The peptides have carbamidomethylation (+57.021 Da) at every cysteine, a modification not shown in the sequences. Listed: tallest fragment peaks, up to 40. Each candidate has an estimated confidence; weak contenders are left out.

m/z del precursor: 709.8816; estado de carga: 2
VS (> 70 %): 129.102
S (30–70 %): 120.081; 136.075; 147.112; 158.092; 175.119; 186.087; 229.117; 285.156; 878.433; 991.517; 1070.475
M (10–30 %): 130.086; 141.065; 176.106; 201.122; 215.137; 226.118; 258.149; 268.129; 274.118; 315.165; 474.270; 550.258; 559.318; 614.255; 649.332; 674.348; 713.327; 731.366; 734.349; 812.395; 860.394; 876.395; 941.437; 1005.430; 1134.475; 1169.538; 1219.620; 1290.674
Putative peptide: KADIIFQEGIER
Probability correct: 99%
Modified residues: none | Theoretical neutral mass: 1417.7565 Da | Cleavages seen: 8 of 11 | Protein match: Mitotic checkpoint serine/threonine-protein kinase BUB1 beta (Bub1b, Q9Z1S0) | Protein's organism: Mus musculus | Observed mass: 1417.749 Da | Stretches of unproven order: Q7-E8, G9-E11
Fragment assignments: 175.119 = y1 | 474.270 = y4 | 731.366 = y6 | 878.433 = y7 | 991.517 = y8 | 1219.620 = y10 | 1290.674 = y11 | 315.165 = b3 | 158.092 = y1-NH3 | 120.081 = immonium F
Probably co-isolated: NAVEEYVYEM[Oxidation]R, charge 2, m/z 709.81; its peaks: 186.087 = b2 | 285.156 = b3 | 614.255 = y4 | 713.327 = y5 | 876.395 = y6 | 1005.430 = y7 | 1134.475 = y8

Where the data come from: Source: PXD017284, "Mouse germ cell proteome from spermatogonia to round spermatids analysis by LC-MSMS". Taxonomy: Mus musculus. The proteins underwent trypsin digestion. Fragmentation: HCD; instrument: Q Exactive HF.